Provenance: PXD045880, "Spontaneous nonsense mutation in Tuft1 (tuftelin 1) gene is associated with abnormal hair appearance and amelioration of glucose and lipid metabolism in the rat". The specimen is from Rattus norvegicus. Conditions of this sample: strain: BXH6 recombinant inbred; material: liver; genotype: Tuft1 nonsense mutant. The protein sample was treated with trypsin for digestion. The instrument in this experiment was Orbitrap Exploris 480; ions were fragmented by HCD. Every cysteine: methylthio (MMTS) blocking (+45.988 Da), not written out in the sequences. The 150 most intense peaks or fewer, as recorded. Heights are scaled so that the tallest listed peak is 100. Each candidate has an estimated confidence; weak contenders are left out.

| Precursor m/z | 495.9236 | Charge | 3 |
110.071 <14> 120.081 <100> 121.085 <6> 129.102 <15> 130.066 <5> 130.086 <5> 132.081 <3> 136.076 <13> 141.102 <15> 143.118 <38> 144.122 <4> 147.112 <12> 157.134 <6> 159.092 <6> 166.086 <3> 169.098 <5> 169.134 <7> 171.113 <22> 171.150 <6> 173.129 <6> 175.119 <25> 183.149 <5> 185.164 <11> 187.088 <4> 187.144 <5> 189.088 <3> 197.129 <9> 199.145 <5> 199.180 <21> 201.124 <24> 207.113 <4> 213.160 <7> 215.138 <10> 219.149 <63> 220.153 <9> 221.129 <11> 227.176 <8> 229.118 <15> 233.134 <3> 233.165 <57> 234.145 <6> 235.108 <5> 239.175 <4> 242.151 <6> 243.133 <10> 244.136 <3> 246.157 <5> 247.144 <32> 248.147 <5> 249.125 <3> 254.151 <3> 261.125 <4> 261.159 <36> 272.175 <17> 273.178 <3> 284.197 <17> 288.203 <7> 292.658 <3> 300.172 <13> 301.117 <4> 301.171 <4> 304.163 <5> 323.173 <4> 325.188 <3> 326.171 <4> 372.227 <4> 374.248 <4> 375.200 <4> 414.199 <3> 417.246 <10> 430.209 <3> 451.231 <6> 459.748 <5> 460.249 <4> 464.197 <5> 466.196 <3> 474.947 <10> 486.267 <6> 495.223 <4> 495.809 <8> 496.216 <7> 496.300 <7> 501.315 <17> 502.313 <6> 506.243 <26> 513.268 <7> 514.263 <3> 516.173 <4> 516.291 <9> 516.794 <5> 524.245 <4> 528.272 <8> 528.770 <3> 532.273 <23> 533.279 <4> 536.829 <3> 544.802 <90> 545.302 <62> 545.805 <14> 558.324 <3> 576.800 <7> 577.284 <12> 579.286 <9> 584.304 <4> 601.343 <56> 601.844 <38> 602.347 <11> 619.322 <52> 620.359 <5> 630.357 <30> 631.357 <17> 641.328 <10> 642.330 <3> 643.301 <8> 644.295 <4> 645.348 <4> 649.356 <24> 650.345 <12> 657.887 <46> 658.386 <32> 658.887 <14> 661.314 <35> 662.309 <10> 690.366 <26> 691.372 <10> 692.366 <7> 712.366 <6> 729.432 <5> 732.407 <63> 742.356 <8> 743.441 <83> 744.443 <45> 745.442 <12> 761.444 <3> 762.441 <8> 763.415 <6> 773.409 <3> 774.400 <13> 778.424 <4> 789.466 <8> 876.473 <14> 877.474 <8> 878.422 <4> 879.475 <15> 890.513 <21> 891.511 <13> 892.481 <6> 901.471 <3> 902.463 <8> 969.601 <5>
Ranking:
#1 LQGDVAGALEDLER, 0.90
Modifications: none
Molecular formula: C62H104N18O24
Calculated mass: 1484.7471 Da
Precursor error: +1.3 ppm
Backbone bonds with an ion: 11 of 13
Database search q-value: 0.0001
Protein's organism: Rattus norvegicus
Order not shown by the fragments: L1-Q2, G3-D4
Marked peaks: 175.119 is y1, 242.151 is b2, 304.163 is y2, 414.199 is b4, 417.246 is y3, 513.268 is b5, 514.263 is y4-18, 528.272 is y10-17^2, 528.770 is y10-17^2 iso1, 532.273 is y4, 533.279 is y4 iso1, 584.304 is b6, 641.328 is b7, 642.330 is b7 iso1, 643.301 is y5-18, 644.295 is y5-17, 661.314 is y5, 712.366 is b8, 774.400 is y6, 902.463 is y8